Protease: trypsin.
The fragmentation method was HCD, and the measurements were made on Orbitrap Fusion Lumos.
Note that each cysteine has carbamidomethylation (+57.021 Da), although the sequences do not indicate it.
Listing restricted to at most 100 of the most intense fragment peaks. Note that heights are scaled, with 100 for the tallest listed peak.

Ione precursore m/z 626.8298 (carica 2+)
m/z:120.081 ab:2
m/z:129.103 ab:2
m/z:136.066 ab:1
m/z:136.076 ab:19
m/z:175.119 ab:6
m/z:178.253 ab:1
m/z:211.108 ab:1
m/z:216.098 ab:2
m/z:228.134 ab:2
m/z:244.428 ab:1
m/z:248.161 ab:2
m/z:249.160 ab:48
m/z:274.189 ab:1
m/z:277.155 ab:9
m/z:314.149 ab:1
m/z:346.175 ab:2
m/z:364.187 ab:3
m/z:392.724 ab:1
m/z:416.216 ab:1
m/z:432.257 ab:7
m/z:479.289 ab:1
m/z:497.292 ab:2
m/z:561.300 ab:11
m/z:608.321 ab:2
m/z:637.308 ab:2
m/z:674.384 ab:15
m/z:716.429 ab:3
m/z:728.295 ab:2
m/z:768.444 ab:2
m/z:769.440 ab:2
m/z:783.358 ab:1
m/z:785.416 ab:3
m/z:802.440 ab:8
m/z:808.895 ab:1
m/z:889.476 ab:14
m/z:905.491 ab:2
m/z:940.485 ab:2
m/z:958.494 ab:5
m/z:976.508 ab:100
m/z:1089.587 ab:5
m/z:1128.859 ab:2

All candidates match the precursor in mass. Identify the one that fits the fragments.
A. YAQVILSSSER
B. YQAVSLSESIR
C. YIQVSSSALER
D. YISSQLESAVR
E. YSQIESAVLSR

D

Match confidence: 99%
Peak assignments:
y1 175.119
y2 274.189
y4 432.257
y5 561.300
y6 674.384
y7 802.440
y8 889.476
y9 976.508
y10 1089.587
b2 277.155
b3 364.187
y7-NH3 785.416
y7-H2O++ 392.724
y9-H2O 958.494
b3-H2O 346.175
a2 249.160
internal-SQ 216.098
internal-ISSQ 416.216
imm. Y 136.076